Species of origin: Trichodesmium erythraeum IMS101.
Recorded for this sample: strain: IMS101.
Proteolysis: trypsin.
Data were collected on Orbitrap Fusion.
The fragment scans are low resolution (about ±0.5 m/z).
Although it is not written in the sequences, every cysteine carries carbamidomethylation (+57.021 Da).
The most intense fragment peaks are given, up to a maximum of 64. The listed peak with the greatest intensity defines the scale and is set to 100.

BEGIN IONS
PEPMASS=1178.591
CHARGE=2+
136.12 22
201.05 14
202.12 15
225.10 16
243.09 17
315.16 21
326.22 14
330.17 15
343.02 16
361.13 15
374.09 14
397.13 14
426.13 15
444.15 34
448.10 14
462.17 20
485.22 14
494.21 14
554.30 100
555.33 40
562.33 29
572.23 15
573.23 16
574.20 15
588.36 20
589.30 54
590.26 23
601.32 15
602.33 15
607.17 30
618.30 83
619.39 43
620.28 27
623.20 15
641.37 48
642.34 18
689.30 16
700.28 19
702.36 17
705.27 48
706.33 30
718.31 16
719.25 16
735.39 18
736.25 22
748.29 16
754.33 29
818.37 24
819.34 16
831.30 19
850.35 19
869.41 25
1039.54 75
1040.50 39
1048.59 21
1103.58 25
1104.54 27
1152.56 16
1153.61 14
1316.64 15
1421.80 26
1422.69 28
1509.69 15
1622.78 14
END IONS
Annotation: 618.30 = y5 | 705.27 = y6 +S | 818.37 = y7 +I | 1103.58 = y10 +GID | 243.09 = b2 +EI | 330.17 = b3 +S | 444.15 = b4 +N | 607.17 = b5 +Y | 735.39 = b6 +Q | 601.32 = y5-NH3 | 1048.59 = y18-H2O++ | 225.10 = b2-H2O | 426.13 = b4-H2O | 589.30 = b5-H2O | 718.31 = b6-NH3 | 831.30 = b7-NH3 | 136.12 = imm(Y) | 619.39 = y5 M+1 | 819.34 = y7 M+1
Interpretation: EISNYQLEYLGIDISPQM[+15.9949]VK
Confidence: 90%
Competing matches: none in contention
Mods: oxidation on M18 | Intensity explained: 34% | Taxon: Trichodesmium erythraeum | Observed mass: 2355.167 Da